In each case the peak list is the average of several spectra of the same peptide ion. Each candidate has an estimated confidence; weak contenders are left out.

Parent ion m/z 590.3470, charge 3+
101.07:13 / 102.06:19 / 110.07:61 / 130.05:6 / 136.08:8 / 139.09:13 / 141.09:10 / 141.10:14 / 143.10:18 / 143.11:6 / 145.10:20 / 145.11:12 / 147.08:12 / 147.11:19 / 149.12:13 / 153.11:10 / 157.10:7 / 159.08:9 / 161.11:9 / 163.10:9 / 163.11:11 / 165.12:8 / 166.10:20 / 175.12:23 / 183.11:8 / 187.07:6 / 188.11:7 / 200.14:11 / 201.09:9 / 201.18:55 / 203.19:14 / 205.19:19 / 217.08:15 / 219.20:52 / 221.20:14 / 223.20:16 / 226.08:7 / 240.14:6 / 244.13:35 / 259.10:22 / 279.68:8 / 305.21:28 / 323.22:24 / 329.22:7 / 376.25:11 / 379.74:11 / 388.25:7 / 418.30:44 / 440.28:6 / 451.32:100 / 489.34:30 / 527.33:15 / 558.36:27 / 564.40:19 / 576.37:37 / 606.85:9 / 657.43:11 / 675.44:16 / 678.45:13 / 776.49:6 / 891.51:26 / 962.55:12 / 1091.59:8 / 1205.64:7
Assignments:
| m/z | ion |
|---|---|
| 451.32 | y1 +K[iTRAQ8plex] |
| 564.40 | y2 +I |
| 678.45 | y3 +N |
| 418.30 | b1 +[iTRAQ8plex]-L |
| 489.34 | b2 +A |
| 576.37 | b3 +S |
| 675.44 | b4 +V |
| 776.49 | b5 +T |
| 891.51 | b6 +D |
| 962.55 | b7 +A |
| 1091.59 | b8 +E |
| 1205.64 | b9 +N |
| 558.36 | b3-18 |
| 657.43 | b4-18 |
| 102.06 | imm(E) |
| 305.21 | intact tag |
ID: [iTRAQ8plex]-LASVTDAENIK[iTRAQ8plex] (high, 99%)
Calculated monoisotopic mass: 1768.0192 Da
Intensity explained: 36%
Taxon: Escherichia coli
Stretches of unproven order: none

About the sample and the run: Species of origin: Escherichia coli. Fragmentation type: HCD.